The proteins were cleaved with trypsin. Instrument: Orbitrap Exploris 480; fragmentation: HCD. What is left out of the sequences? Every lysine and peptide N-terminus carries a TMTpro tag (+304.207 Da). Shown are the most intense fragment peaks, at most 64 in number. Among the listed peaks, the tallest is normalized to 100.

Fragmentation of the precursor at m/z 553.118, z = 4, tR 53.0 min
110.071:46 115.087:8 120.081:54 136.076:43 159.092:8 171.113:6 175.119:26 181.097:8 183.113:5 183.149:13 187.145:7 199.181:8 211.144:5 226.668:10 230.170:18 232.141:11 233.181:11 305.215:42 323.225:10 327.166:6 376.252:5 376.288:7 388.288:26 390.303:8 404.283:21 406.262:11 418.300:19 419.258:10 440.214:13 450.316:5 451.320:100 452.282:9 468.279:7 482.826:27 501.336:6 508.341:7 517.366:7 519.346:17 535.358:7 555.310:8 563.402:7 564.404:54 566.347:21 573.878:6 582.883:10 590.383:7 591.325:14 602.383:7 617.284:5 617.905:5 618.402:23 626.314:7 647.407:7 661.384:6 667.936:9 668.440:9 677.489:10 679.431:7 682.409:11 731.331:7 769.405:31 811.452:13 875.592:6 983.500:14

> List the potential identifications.
NLKVTAVPTLLK
Match probability: 99%

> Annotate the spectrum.
451.320 y1, 564.404 y2, 305.215 cleaved tag, 482.826 b3++, 618.402 b6++, 677.489 y3, 419.258 b1, 582.883 b5++, 668.440 b7++ isotope, 667.936 b7++, 573.878 y8++, 875.592 y5

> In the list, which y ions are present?
y1, y2, y3, y5 and y8.